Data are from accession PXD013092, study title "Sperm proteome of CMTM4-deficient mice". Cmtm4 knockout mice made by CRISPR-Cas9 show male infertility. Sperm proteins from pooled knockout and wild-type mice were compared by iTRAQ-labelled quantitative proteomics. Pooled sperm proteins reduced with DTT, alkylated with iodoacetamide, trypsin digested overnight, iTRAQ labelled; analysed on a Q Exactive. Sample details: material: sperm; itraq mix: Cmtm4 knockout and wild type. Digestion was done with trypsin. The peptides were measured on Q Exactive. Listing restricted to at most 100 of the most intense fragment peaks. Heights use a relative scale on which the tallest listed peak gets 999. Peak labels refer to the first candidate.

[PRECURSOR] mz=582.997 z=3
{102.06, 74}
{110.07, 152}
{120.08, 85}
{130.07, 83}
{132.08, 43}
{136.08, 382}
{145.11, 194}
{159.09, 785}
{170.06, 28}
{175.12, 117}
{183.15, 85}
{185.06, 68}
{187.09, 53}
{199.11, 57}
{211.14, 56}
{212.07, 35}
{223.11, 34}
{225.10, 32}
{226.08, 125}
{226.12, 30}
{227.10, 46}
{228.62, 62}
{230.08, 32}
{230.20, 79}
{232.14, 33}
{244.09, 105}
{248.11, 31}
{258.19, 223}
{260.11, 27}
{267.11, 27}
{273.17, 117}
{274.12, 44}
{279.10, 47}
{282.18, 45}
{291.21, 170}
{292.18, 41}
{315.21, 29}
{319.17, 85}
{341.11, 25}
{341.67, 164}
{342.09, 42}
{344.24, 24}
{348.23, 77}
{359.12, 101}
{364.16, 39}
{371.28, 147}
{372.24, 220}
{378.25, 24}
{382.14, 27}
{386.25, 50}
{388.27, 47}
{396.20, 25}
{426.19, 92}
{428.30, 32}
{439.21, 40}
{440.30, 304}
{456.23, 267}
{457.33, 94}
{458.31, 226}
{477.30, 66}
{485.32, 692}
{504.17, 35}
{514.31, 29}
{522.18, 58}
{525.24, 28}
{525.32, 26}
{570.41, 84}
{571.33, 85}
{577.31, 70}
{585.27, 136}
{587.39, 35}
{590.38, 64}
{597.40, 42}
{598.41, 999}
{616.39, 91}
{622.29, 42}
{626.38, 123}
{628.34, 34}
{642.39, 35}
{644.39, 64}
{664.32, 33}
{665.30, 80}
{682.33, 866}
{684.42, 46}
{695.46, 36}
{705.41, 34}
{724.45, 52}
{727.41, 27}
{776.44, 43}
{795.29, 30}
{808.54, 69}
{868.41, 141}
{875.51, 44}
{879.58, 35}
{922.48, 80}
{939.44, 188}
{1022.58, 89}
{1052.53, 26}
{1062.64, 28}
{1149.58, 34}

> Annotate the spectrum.
175.12 y1 +R | 232.14 y2 +G | 319.17 y3 +S | 456.23 y4 +H | 228.62 y4²⁺ | 585.27 y5 +E | 682.33 y6 +P | 341.67 y6²⁺ | 868.41 y7 +W | 939.44 y8 +A | 1052.53 y9 +I | 1149.58 y10 +P | 273.17 b1 +(+144.10)-Q | 372.24 b2 +V | 485.32 b3 +L | 598.41 b4 +L | 695.46 b5 +P | 808.54 b6 +I | 879.58 b7 +A | 439.21 y4-NH3 | 664.32 y6-H2O | 665.30 y6-NH3 | 426.19 y7-NH3²⁺ | 344.24 a2 | 457.33 a3 | 570.41 a4 | 183.15 internal LP-CO | 199.11 internal PE-CO | 211.14 internal LP | 225.10 internal HS | 227.10 internal PE | 267.11 internal EH | 282.18 internal PIA | 364.16 internal PEH | 102.06 imm. E | 110.07 imm. H | 159.09 imm. W | 145.11 intact tag

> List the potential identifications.
  (+144.10)-QVLLPIAWPEHSGR (0.99)